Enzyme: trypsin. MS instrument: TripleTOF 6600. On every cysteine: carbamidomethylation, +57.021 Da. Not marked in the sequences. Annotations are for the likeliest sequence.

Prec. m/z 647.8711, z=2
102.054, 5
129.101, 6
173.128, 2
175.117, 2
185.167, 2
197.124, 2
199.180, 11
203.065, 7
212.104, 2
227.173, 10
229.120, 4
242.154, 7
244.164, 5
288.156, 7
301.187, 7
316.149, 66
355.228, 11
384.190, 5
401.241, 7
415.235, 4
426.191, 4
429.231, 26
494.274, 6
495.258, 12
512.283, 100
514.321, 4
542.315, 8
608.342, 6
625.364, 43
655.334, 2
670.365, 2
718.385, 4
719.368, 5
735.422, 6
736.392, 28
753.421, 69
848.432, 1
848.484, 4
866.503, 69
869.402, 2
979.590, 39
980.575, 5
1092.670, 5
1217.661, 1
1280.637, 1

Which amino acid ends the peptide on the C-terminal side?
Lysine (K)

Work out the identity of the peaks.
y1-H2O at 129.101; IL-CO internal at 199.180; b2 at 203.065; IL internal at 227.173; y2 at 244.164; a3 at 288.156; y3 at 301.187; b3 at 316.149; b4 at 429.231; y5-NH3 at 495.258; y5 at 512.283; a5 at 514.321; b5 at 542.315; y6-NH3 at 608.342; y6 at 625.364; y7-NH3 at 736.392; y7 at 753.421; y8 at 866.503; y9 at 979.590; y10 at 1092.670

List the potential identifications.
SDILIQIPNGPK
How sure: 99%